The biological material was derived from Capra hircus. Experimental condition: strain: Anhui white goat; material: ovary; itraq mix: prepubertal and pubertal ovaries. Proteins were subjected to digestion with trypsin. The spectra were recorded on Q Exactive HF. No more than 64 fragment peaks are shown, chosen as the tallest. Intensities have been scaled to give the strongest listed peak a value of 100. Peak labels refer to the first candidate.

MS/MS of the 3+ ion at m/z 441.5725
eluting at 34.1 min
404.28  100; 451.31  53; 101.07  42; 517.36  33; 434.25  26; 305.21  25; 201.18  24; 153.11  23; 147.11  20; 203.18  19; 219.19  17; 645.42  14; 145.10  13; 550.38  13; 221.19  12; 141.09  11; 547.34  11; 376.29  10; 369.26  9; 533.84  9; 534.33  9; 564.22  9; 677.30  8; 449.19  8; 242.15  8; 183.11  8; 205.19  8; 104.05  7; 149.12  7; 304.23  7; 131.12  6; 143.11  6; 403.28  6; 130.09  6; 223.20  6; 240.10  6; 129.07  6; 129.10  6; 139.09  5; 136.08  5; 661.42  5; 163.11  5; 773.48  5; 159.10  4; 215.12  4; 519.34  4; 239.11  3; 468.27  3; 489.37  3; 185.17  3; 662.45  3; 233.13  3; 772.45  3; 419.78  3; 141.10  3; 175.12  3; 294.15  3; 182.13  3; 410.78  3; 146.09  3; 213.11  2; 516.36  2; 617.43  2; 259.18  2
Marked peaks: 175.12: y1 +R | 449.19: y3 +NC(+57.02) | 564.22: y4 +D | 677.30: y5 +L | 434.25: b1 +(+304.21)-E | 547.34: b2 +L | 519.34: a2
Peptide: (+304.21)-ELVLDNC(+57.02)R
Estimated probability: 90%
PTMs: an iTRAQ 8-plex tag on the N-terminus and carbamidomethylation on C7
Calculated monoisotopic mass: 1321.6967 Da
Precursor error: -0.8 ppm
Precursor neutral mass: 1321.696 Da
Stretches of unproven order: N6-C7